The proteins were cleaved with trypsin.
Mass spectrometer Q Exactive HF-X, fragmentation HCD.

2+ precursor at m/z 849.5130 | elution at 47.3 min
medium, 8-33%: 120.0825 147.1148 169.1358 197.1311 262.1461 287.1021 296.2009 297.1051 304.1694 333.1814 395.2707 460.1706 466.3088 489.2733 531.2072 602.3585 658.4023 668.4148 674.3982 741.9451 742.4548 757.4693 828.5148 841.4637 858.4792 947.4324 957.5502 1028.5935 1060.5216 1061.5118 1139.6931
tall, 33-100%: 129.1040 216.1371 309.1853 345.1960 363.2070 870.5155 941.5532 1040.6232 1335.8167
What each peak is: {"147.11": "y1", "674.40": "y6", "870.52": "y8", "941.55": "y9", "1040.62": "y10", "1139.69": "y11", "1335.82": "y13", "668.41": "y13++", "741.95": "y14++", "216.14": "b2", "363.21": "b3", "658.40": "b6", "757.47": "b7", "828.51": "b8", "129.10": "y1-H2O", "345.20": "b3-H2O", "169.14": "internal-PV-CO", "197.13": "internal-PV", "296.20": "internal-PVV", "395.27": "internal-PVVV", "466.31": "internal-PVVVA", "120.08": "imm. F"}
Ranked matches: {"SKFPVVVAPVTGQLQK": "highly likely"}
Mods: none
Matched intensity: 68%
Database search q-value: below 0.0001
Neutral mass: 1697.011 Da
Order taken from the database: S1-K2, P4-V5, P9-V10, T11-Q15